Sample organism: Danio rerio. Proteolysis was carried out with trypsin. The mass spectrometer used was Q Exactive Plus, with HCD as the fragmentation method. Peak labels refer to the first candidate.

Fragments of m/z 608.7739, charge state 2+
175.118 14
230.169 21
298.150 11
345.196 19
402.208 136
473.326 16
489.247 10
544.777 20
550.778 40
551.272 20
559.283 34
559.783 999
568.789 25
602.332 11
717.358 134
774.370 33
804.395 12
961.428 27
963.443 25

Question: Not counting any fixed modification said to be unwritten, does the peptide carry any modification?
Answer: Yes - a TMT 6/10/11-plex tag on the N-terminus and phosphorylation on S8.

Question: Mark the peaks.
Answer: 175.12 (y1 +R); 345.20 (b1 +[+229.1629]-D); 489.25 (b3 +SG); 602.33 (b4 +L); 717.36 (b5 +D); 804.40 (b6 +S); 402.21 (y4-H3PO4); 774.37 (y8-H3PO4); 559.78 (parent-H3PO4 2+); 230.17 (cleaved tag)

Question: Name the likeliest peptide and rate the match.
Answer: [+229.1629]-DSGLDSAS[+79.9663]R
Reliability: 95%
Close rivals: [+229.1629]-DSGLDS[+79.9663]ASR [5%]
Localization is not certain.